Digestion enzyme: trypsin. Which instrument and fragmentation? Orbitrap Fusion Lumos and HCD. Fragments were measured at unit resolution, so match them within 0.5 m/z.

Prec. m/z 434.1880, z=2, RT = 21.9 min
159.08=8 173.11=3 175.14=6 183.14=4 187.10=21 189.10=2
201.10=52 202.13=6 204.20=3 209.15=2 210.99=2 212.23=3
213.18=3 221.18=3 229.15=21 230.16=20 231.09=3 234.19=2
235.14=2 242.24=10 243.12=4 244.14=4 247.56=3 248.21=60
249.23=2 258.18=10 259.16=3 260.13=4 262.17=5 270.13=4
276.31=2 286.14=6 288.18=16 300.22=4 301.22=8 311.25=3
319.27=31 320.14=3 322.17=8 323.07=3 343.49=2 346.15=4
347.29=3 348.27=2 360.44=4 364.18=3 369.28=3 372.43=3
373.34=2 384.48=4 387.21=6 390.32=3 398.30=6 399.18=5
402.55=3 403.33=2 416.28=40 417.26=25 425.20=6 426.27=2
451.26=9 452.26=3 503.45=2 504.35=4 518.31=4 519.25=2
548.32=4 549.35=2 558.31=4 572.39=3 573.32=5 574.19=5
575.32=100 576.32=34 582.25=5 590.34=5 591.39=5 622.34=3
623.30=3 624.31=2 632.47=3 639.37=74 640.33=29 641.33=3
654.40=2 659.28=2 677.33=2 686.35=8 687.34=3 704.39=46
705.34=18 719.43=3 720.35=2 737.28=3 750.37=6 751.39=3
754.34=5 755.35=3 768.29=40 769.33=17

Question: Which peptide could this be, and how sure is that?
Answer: VEGMEM[+15.9949]R, 0.99

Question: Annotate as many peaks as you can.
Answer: 639.37 y5, 201.10 a2, 768.29 y6, 640.33 y5 isotope, 417.26 b4, 229.15 b2, 769.33 y6 isotope, 258.18 a3, 451.26 y3, 322.17 y2, 750.37 y6-H2O, 175.14 y1, 286.14 b3, 582.25 y4, 452.26 y3 isotope

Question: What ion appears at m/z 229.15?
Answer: m/z 229.15 is labelled b2, which refers to the first 2 residues (VE), charge 1+.

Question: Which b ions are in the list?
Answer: b2, b3 and b4.

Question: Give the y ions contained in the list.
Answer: y1, y2, y3, y4, y5 and y6.